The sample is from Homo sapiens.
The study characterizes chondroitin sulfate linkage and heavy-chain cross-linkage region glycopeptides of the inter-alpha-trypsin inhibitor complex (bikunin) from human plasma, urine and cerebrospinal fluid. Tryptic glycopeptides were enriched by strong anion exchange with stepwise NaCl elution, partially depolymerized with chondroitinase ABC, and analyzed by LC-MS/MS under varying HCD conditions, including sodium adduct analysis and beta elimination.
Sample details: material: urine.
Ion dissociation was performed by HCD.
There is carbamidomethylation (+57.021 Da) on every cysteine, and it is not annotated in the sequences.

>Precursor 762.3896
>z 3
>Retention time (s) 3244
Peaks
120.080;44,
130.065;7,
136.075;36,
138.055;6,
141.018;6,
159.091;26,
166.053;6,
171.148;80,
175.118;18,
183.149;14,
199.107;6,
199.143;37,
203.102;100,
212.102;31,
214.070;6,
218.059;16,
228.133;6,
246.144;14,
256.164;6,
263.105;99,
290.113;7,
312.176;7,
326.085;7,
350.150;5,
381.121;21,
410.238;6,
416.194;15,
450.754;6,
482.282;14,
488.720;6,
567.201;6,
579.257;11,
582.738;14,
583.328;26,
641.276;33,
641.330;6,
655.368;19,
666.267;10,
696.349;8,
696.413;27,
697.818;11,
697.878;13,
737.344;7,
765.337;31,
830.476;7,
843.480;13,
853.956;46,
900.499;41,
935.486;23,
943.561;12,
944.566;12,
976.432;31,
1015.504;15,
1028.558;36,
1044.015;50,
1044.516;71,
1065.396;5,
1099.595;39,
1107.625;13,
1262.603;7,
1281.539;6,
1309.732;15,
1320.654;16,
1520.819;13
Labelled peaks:
175.118,y1
312.176,y2
482.282,y4
583.328,y5
696.413,y6
843.480,y7
900.499,y8
450.754,y8^2
1028.558,y9
1099.595,y10
1309.732,y12
655.368,y12^2
1520.819,y14
853.956,y15^2
935.486,y16^2
1015.504,y17^2
1044.015,y18^2
199.143,b2
256.164,b3
416.194,b4
579.257,b5
765.337,b6
976.432,b8
171.148,a2
737.344,a6
212.102,int(PN)
218.059,int(GC)
350.150,int(YW)
381.121,int(GCY)
410.238,int(PLAQ)
567.201,int(GCYW)
120.080,imm F
136.075,imm Y
159.091,imm W
1044.516,y18^2+i
ID: VVGCYWPNPLAQGFITGIHR
Confidence: 99%
Other contenders: n/a
Modifications: only the fixed ones
Theoretical neutral mass: 2284.1575 Da
Error: -4.6 ppm
Matched intensity: 66%
Bonds covered: 15 of 19
Source protein: Receptor activity-modifying protein 3 (RAMP3, O60896)
Organism: Homo sapiens
Measured neutral mass: 2284.147 Da
Order taken from the database: P7-N8, P9-L10, G17-I18